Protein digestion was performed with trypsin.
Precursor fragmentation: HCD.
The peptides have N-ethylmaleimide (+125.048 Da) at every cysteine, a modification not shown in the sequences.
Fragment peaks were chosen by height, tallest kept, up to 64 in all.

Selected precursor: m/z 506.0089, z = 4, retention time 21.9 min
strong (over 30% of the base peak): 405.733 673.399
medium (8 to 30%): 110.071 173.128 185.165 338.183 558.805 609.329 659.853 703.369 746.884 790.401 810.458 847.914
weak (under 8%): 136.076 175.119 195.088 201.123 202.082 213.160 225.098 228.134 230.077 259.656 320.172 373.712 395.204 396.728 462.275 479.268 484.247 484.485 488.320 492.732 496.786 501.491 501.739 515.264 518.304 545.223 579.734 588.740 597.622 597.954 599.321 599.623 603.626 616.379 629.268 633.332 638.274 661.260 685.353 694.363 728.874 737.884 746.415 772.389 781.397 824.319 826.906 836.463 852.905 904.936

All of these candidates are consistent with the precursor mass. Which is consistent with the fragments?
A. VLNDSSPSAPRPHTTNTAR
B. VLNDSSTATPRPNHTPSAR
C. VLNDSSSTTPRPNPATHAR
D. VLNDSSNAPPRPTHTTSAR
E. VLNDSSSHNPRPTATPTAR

The answer is C.

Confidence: 0.99
Assignments:
ion	m/z
H immonium	110.07
y1	175.12
a2	185.17
b2	213.16
y10^2+	558.81
y17^3+	603.63
y11^2+	609.33
y12^2+	659.85
y13-H2O^2+	694.36
y13^2+	703.37
y14-H2O^2+	737.88
y14^2+	746.88
y15-H2O^2+	781.40
y15^2+	790.40
y16^2+	847.91
y17^2+	904.94